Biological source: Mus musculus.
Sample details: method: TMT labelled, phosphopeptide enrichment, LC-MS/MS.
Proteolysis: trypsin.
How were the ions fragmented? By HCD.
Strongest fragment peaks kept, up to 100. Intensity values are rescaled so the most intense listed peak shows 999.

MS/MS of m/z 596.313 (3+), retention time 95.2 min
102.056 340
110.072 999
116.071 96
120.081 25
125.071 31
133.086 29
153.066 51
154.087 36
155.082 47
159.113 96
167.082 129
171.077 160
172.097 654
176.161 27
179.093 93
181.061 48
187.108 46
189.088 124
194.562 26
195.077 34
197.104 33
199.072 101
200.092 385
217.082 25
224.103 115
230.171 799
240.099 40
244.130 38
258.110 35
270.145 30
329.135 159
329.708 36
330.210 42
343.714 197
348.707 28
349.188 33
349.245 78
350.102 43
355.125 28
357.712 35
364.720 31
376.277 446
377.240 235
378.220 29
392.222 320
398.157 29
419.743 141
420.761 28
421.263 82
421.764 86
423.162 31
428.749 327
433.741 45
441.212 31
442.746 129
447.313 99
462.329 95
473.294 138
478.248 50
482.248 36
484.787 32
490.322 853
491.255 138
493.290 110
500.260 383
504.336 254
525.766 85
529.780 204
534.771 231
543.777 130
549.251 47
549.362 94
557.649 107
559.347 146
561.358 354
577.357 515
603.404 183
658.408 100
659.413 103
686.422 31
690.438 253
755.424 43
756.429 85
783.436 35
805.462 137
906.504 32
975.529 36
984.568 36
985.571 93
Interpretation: [TMT6plex]-FLSHS[Phospho]TDSLNK[TMT6plex] (80%); or [TMT6plex]-FLS[Phospho]HSTDSLNK[TMT6plex] (15%)
Positional isomers that this scan does not fully resolve.
Protein match: A-kinase anchor protein 13 (Akap13, E9Q394)
Organism: Mus musculus
Fragment annotation, taking the likeliest candidate: {"y1": 376.277, "y3": 603.404, "y4": 690.438, "y5": 805.462, "y6": 906.504, "b1": 377.240, "b2": 490.322, "b3": 577.357, "b4^2": 357.712, "b5^2": 441.212, "b7^2": 549.251, "y2-NH3": 473.294, "y7-H3PO4": 975.529, "b3-H2O": 559.347, "b4-H2O^2": 348.707, "b5-H3PO4": 783.436, "b5-H3PO4^2": 392.222, "b6-H3PO4^2": 442.746, "b7-H3PO4^2": 500.260, "b8-H3PO4^2": 543.777, "a1": 349.245, "a2": 462.329, "a3": 549.362, "internal TD-CO": 189.088, "internal TD-H2O": 199.072, "internal TD": 217.082, "H immonium": 110.072, "F immonium": 120.081, "whole tag": 230.171}